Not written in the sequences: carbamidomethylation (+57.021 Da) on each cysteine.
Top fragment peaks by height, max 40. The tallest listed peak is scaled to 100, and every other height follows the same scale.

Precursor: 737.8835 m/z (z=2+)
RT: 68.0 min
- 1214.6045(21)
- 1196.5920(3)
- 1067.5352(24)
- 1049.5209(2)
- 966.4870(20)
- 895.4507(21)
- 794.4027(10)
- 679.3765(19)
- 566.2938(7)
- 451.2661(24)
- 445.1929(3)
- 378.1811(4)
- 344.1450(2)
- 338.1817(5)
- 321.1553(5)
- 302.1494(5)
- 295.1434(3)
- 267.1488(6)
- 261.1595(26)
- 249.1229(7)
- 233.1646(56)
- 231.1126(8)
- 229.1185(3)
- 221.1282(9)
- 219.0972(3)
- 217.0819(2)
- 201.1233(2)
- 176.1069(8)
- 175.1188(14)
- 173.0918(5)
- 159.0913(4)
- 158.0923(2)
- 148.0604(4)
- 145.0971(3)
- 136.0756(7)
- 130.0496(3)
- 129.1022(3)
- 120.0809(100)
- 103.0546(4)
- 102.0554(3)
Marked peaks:
- 175.1188: y1
- 338.1817: y2
- 451.2661: y3
- 566.2938: y4
- 679.3765: y5
- 794.4027: y6
- 895.4507: y7
- 966.4870: y8
- 1067.5352: y9
- 1214.6045: y10
- 261.1595: b2
- 158.0923: y1-NH3
- 321.1553: y2-NH3
- 1049.5209: y9-H2O
- 1196.5920: y10-H2O
- 233.1646: a2
- 145.0971: int. TA-CO
- 173.0918: int. TA
- 201.1233: int. DL-CO
- 217.0819: int. TD
- 221.1282: int. FT-CO
- 229.1185: int. DL
- 231.1126: int. FT-H2O
- 249.1229: int. FT
- 267.1488: int. FF-CO
- 295.1434: int. FF
- 344.1450: int. DLD
- 445.1929: int. TDLD
- 120.0809: Imm-F
- 136.0756: Imm-Y
Likeliest peptide: LFFTATDLDIYR
Confidence in the match: secure, 99%
Molecular formula: C70H103N15O20 | Monoisotopic mass: 1473.7504 Da | Precursor mass error: +1.4 ppm | Explained intensity: 91% | Source protein: Uncharacterized protein (Synpcc7942_0379, Q31RA8) | Species: Synechococcus elongatus | Precursor neutral mass: 1473.752 Da | Order not shown by the fragments: L1-F2

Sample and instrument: Source organism: Synechococcus elongatus PCC 7942 = FACHB-805. Sample details: strain: PCC 7942; material: isolated thylakoid membranes; genotype: wild type; medium: BG11; treatment: growth light (40 µmol photons m-2 s-1); time: 14 days. Digestion enzyme: trypsin. These spectra were measured on Q Exactive.